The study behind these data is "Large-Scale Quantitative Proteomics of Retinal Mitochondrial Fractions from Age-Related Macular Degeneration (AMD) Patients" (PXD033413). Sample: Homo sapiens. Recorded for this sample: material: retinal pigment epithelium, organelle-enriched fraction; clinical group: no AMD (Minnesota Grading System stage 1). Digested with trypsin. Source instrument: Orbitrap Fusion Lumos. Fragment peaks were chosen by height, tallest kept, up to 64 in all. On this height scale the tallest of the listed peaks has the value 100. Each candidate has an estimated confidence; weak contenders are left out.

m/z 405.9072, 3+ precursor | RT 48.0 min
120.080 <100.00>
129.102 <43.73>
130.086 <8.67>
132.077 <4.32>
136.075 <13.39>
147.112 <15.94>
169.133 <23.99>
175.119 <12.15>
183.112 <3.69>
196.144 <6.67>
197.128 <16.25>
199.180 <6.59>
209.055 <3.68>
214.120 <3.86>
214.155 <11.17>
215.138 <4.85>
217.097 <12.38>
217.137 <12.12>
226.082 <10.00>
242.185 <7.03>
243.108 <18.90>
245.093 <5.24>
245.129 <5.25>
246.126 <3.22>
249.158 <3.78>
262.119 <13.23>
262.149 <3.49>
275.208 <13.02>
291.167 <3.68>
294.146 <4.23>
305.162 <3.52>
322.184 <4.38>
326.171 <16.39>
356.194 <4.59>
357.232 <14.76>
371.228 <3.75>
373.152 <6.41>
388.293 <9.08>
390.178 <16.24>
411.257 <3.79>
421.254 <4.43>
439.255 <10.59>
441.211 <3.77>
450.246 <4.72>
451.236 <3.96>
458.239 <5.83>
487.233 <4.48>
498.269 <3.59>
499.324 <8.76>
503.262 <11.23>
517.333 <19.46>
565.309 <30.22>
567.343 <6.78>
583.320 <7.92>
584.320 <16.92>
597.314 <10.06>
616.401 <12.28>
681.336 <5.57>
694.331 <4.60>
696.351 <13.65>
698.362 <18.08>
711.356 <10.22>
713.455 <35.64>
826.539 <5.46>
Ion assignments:
imm. F 120.08
y1-H2O 129.10
y1-NH3 130.09
y1 147.11
internal PV-CO 169.13
internal PV 197.13
internal LK 242.19
internal NQ 243.11
b2-NH3 245.09
b2 262.12
y2 275.21
internal PVE 326.17
internal NQL 356.19
y6 2+ 357.23
internal ELK 371.23
b3-NH3 373.15
y3 388.29
b3 390.18
internal LPVE 439.26
y4-H2O 499.32
b4 503.26
y4 517.33
y5 616.40
y6 713.46
y7 826.54
Top candidate: FNQLPVELKK 99%
Mods: none | Molecular formula: C57H94N14O15 | Bonds covered: 8 of 9 | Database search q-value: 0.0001 | Source protein: Palmitoyl-protein thioesterase ABHD10, mitochondrial (ABHD10, Q9NUJ1) | Position in protein: 186-195 | Stretches of unproven order: F1-N2